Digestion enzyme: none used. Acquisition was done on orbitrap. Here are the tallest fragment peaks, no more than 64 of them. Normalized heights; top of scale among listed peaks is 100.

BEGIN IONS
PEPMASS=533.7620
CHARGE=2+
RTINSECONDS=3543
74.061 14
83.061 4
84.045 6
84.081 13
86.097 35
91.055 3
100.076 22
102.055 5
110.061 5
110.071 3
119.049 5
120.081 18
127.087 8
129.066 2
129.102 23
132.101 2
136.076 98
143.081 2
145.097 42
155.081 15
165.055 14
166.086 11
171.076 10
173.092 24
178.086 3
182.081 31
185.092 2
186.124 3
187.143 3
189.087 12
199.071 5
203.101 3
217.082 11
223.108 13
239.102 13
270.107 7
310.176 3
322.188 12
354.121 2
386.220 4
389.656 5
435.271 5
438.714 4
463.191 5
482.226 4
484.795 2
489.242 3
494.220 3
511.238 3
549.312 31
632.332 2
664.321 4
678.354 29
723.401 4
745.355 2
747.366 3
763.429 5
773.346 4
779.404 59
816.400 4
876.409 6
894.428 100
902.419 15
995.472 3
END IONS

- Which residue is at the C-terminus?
  Phenylalanine, F.

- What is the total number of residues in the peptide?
  9 residues long.

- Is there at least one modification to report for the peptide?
  None.

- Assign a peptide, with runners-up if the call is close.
  ATDTENIRF [very high]

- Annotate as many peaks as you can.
  T immonium = 74.061; E-18 immonium = 84.045; L/I immonium = 86.097; E immonium = 102.055; F immonium = 120.081; a2 = 145.097; b2-18 = 155.081; y1 = 166.086; b2 = 173.092; TD-28 internal = 189.087; TD-18 internal = 199.071; TD internal = 217.082; b3-18 = 270.107; y2 = 322.188; y3 = 435.271; y7-18^2 = 438.714; y8-18^2 = 489.242; y4 = 549.312; y5 = 678.354; y6 = 779.404; y7-18 = 876.409; y7 = 894.428; y8 = 995.472

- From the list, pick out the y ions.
  y1, y2, y3, y4, y5, y6, y7 and y8.

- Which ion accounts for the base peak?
  Identity of m/z 894.428: y7 - the last 7 residues (DTENIRF), charge 1+.

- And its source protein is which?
  Guanine nucleotide-binding protein subunit alpha-11 (GNA11, P29992), residues 331 to 339 (other genes whose proteins hold it: 1).

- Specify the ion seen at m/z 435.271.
  The ion at m/z 435.271 is y3, corresponding to the last 3 residues (IRF), charge 1+.